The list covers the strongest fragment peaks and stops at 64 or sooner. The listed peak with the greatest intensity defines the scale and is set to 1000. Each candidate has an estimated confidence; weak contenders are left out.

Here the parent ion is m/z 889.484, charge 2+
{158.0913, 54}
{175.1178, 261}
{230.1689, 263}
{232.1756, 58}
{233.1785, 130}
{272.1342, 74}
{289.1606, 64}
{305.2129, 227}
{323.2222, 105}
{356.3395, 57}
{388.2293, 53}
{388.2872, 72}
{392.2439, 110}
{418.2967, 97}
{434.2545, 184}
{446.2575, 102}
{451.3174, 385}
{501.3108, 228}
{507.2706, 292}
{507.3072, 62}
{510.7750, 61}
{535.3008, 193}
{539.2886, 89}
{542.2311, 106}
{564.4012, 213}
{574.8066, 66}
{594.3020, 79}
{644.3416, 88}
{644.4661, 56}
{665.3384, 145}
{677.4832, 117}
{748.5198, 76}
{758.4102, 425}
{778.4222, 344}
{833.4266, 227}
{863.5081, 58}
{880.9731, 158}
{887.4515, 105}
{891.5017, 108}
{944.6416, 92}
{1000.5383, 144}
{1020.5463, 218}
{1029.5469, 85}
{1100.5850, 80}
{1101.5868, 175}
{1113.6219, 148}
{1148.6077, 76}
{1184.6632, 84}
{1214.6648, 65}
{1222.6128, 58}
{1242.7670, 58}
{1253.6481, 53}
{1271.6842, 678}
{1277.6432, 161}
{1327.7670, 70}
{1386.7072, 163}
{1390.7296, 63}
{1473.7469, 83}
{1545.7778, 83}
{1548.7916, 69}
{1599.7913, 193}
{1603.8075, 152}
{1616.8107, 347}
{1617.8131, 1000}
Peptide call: (tmtpro)-SDSALLEGAELVNR
Confidence: confident, 99%
Modified residues: a TMTpro tag on the N-terminus
Calculated mass: 1776.9542 Da
Intensity explained: 45%
Bonds covered: 12 of 13
Precursor neutral mass: 1776.953 Da
Fragment matches: 158.0913 [y1-17], 175.1178 [y1], 272.1342 [y2-17], 289.1606 [y2], 305.2129 [tag ion], 388.2293 [y3], 392.2439 [b1], 501.3108 [y4], 507.2706 [b2], 594.3020 [b3], 665.3384 [b4], 758.4102 [y7], 778.4222 [b5], 863.5081 [a6], 880.9731 [parent-17^2], 887.4515 [y8], 891.5017 [b6], 1000.5383 [y9], 1020.5463 [b7], 1113.6219 [y10], 1148.6077 [b9], 1184.6632 [y11], 1271.6842 [y12], 1277.6432 [b10], 1386.7072 [y13], 1390.7296 [b11]

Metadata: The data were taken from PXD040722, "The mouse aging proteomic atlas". This one is from Mus musculus. Experimental condition: strain: C57BL/6J; genotype: wild type; mixed in run: ages 6, 15, 24 and 30 months. Proteolysis was carried out with trypsin. Spectra from Orbitrap Fusion Lumos.